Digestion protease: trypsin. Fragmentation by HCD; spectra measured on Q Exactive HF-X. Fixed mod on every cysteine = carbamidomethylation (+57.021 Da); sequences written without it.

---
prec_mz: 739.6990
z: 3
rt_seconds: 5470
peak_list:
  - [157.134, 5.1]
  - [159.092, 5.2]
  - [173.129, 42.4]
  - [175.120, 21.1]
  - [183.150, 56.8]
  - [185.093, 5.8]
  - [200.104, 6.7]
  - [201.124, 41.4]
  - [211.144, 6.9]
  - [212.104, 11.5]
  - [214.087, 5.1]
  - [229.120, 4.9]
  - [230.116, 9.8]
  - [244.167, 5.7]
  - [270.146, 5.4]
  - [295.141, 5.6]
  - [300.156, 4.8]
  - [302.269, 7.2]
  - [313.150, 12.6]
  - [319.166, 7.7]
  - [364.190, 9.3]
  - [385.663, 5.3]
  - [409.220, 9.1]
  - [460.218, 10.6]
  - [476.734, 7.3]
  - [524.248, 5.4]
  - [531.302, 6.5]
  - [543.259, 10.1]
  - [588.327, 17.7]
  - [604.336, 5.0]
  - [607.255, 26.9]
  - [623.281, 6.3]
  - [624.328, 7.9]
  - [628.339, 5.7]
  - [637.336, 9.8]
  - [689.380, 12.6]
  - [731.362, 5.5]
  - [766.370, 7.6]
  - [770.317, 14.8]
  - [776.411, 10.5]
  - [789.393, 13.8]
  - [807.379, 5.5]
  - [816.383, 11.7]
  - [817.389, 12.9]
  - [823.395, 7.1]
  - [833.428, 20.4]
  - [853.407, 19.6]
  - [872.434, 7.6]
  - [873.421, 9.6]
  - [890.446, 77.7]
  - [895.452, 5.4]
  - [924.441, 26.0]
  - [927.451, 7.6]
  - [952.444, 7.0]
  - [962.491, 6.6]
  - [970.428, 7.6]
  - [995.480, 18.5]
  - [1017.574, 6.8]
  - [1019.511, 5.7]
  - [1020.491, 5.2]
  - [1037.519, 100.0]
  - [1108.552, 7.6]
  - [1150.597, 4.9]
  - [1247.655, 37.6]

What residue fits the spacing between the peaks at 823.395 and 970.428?
Peak-to-peak difference 147.033; matches methionine (M) with oxidation, residue mass 147.035.

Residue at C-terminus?
Arginine, written R.

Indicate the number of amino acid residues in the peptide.
It has 20 residues.

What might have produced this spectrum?
SLYPSQFM(ox)PIFGGSTGGWLR
Confidence in the match: 0.99

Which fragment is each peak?
ion	m/z
y10	1037.519
y9	890.446
internal-PI-CO	183.150
a2	173.129
b2	201.124
y12	1247.655
internal-PSQFM(ox)	607.255
y1	175.120
y8	833.428
y5	588.327
internal-PSQ	313.150
y6	689.380
internal-PSQF	460.218
y7	776.411
y9-NH3	873.421
b3	364.190
y12(2+)	624.328
b8	970.428
y17(2+)	927.451
y9-H2O	872.434
b7	823.395
internal-PI	211.144
y4	531.302
internal-PS	185.093
y10-H2O	1019.511
internal-PSQ-H2O	295.141
y17-CH4SO(2+)	895.452
imm W	159.092
y10-NH3	1020.491
y11	1150.597

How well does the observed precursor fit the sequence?
Calc. m/z 739.6981, error +1.2 ppm.

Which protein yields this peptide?
Photosystem I reaction center subunit II (psaD, D1J785), residues 2 to 21.

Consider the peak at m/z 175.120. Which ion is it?
Identity of m/z 175.120: y1 - the last residue (R), charge 1+.

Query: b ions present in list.
b2, b3, b7 and b8.